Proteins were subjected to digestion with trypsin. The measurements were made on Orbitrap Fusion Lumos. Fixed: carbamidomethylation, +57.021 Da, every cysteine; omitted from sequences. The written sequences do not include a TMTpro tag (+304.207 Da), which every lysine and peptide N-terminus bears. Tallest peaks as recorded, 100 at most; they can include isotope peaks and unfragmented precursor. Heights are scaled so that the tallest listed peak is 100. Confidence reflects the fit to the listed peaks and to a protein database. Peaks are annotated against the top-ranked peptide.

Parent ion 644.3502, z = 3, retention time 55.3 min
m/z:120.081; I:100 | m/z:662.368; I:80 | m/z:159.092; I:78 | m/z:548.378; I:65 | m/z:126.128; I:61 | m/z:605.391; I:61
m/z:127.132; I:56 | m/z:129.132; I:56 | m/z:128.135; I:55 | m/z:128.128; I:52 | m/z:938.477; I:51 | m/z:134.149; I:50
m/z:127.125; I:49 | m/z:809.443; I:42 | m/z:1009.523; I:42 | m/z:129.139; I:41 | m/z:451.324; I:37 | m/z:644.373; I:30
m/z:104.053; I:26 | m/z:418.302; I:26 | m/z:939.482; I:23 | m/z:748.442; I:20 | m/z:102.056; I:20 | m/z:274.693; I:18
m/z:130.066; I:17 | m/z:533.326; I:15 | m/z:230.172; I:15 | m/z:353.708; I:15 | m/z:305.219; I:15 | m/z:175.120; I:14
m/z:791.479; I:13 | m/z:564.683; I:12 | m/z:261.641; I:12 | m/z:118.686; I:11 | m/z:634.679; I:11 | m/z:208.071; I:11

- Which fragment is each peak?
  451.32 = y1+ +K; 548.38 = y2+ +P; 274.69 = y2++; 605.39 = y3+ +G; 791.48 = y4+ +W; 418.30 = b1+ +I; 533.33 = b2+ +D; 662.37 = b3+ +E; 809.44 = b4+ +F; 938.48 = b5+ +E; 1009.52 = b6+ +A; 102.06 = imm E; 104.05 = imm M; 120.08 = imm F; 159.09 = imm W; 305.22 = cleaved tag; 126.13 = tag reporter; 127.13 = tag reporter; 127.13 = tag reporter; 128.13 = tag reporter; 128.14 = tag reporter; 129.13 = tag reporter; 129.14 = tag reporter; 134.15 = tag reporter; 939.48 = b5+ iso1

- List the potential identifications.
  1. IDEFEAMWGPK [99%]

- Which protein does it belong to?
  Radixin (Rdx, A0A5F8MPB9), residues 577 to 587.

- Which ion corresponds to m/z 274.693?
  The peak at m/z 274.693 is assigned to y2++, which represents the last 2 residues (PK), charge 2+.

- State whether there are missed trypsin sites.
  No, none.